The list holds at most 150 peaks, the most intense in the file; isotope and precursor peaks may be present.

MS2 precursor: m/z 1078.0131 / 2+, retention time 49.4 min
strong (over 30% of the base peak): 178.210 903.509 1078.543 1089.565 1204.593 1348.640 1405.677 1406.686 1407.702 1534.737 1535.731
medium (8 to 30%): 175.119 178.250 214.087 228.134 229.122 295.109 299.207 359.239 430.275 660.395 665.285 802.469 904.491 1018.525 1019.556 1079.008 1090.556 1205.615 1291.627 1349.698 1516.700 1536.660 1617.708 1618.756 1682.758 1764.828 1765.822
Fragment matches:
175.119 → y1
359.239 → y3
430.275 → y4
660.395 → y6
802.469 → y8
903.509 → y9
1018.525 → y10
1089.565 → y11
1204.593 → y12
1291.627 → y13
1348.640 → y14
1405.677 → y15
1534.737 → y16
228.134 → b3
1516.700 → y16-H2O
1764.828 → y18-CH4SO
295.109 → internal-FM[+15.9949]
1406.686 → y15 iso1
1535.731 → y16 iso1
1765.822 → y18-CH4SO iso1
Best candidate: AVGVFM[+15.9949]EGGSDADTAAMVALAR
Posterior probability: 0.99
Mods: oxidation on M6
Elemental formula: C90H147N25O32S2
Calculated monoisotopic mass: 2154.0085 Da
Precursor mass error: +1.4 ppm
Share of listed intensity explained: 62%
Cleavages seen: 14 of 21
Observed mass: 2154.012 Da
Order not fixed by the main ion series: A1-G3, V4-M6, M17-V18, L20-A21

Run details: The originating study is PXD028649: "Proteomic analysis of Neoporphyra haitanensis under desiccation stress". Sample organism: Pyropia haitanensis. Sample conditions: material: thalli; treatment: desiccation to 5% relative water content. Proteins were subjected to digestion with trypsin. How were the spectra acquired? On Orbitrap Fusion Lumos, using HCD.